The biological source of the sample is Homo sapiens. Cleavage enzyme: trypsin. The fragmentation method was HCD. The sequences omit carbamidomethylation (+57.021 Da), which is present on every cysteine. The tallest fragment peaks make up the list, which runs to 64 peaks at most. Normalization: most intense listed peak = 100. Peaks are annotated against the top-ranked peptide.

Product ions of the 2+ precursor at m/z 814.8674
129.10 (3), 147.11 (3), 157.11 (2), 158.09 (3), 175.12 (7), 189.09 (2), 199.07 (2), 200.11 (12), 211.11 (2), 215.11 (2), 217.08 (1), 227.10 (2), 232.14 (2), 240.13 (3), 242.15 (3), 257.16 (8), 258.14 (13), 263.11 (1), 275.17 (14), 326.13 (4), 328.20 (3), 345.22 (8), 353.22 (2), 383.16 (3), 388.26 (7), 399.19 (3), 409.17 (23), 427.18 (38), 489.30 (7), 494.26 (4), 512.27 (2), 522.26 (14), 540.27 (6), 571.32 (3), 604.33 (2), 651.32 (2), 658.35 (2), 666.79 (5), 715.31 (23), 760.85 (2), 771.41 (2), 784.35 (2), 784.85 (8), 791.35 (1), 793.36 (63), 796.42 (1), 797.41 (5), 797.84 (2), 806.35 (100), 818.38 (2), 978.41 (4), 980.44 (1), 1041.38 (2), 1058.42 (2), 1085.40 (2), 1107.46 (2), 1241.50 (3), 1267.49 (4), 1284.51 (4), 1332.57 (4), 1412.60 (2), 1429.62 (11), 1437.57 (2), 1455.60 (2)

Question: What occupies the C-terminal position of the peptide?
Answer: Arginine, symbol R.

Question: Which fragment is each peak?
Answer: 157.11 [y1-H2O]; 158.09 [y1-NH3]; 175.12 [y1]; 200.11 [b1]; 215.11 [y2-NH3]; 227.10 [int(PE)]; 232.14 [y2]; 328.20 [y3-NH3]; 345.22 [y3]; 571.32 [y5]; 651.32 [b5]; 658.35 [y6]; 666.79 [y11^2]; 715.31 [y12^2]; 806.35 [p-NH3^2]; 818.38 [y7]; 978.41 [y8]; 1041.38 [b8-NH3]; 1058.42 [b8]; 1107.46 [y9]; 1267.49 [b10-NH3]; 1284.51 [b10]; 1332.57 [y11]; 1412.60 [y12-NH3]; 1429.62 [y12]

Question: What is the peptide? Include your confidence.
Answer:
* [+43.0058]-RPPQECCSPELGR (confidence 99%)

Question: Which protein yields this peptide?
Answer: EMILIN-1 (EMILIN1, Q9Y6C2), residues 348 to 360.

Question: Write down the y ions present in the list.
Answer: y1, y2, y3, y5, y6, y7, y8, y9, y11 and y12.